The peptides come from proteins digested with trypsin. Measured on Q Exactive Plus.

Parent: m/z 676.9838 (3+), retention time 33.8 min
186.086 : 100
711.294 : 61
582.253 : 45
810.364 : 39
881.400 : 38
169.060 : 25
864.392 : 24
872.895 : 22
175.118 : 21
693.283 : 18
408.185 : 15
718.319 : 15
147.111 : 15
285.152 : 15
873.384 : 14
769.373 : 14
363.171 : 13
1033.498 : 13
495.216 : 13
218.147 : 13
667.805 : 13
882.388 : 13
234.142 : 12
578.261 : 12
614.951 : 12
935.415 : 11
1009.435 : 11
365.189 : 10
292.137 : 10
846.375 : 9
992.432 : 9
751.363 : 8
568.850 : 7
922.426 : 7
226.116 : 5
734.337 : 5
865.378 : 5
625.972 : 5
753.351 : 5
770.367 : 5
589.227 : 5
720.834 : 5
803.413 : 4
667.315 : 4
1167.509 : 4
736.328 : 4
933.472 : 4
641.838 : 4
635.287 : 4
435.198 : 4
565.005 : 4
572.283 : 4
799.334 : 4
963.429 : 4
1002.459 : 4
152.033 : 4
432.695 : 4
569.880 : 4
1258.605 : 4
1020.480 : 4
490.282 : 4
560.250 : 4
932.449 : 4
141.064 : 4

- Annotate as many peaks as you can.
  y1+ 147.111
b2-NH3+ 169.060
b2+ 186.086
y2+ 234.142
b3+ 285.152
PGH internal 292.137
y3+ 408.185
y8-NH3++ 432.695
y4+ 495.216
PGHASQ internal 578.261
y5+ 582.253
y6-H2O+ 693.283
y6+ 711.294
y14-H2O++ 718.319
y7+ 810.364
y8-NH3+ 864.392
y17++ 872.895
y8+ 881.400
y18++ 922.426
y9-NH3+ 992.432
b11-H2O+ 1002.459
y9+ 1009.435
b11+ 1020.480
y11+ 1167.509

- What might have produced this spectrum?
  1) GQVPGHASQGTQAVESSC[Propionamide]SK - 90%

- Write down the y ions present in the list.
  y1, y2, y3, y4, y5, y6, y7, y8, y9, y11, y17 and y18.

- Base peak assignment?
  m/z 186.086 is b2+: the first 2 residues (GQ), charge 1+.

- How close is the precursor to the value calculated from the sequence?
  Against the calculated m/z of 676.9850, the error is -1.7 ppm.

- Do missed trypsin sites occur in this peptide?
  No missed cleavages.